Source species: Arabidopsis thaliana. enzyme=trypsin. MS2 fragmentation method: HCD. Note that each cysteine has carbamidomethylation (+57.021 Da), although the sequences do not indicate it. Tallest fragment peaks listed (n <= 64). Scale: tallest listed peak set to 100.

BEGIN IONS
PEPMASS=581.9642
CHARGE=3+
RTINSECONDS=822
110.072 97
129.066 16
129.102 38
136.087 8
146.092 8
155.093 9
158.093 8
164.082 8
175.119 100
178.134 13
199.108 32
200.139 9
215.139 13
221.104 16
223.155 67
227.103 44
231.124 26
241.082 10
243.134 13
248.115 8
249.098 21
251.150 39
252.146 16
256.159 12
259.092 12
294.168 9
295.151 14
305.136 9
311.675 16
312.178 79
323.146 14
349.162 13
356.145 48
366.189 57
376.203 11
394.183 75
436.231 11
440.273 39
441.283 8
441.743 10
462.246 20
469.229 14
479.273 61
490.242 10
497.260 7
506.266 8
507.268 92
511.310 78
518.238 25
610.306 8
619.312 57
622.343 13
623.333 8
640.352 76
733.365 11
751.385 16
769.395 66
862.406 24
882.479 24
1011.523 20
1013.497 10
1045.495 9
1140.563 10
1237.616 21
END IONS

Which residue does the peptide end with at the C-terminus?
Arginine, symbol R.

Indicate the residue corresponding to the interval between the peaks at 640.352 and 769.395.
Between the peaks lies a gap of 129.043, matching glutamate (E), for which the residue mass is 129.043.

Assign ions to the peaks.
175.12	y1
312.18	y2
440.27	y3
511.31	y4
256.16	y4^2+
640.35	y5
769.40	y6
882.48	y7
441.74	y7^2+
1011.52	y8
506.27	y8^2+
1140.56	y9
1237.62	y10
619.31	y10^2+
129.07	b2
394.18	b4
507.27	b5
733.37	b7
862.41	b8
158.09	y1-17
294.17	y2-18
295.15	y2-17
622.34	y5-18
311.68	y5-18^2+
751.39	y6-18
497.26	y8-18^2+
610.31	y10-18^2+
490.24	b5-17
366.19	a4
479.27	a5
199.11	int. PE-28
200.14	int. AK
215.14	int. EL-28
223.16	int. HI-28
227.10	int. PE
241.08	int. EE-18
243.13	int. EL
251.15	int. HI
259.09	int. EE
323.15	int. GQH
356.15	int. PEE
436.23	int. GQHI
469.23	int. IPEE
110.07	imm H

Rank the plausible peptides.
{"AGQHIPEELEEAKHR": "99%"}

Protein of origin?
Oleosin 5 (At3g01570, Q9SS98), residues 117 to 131.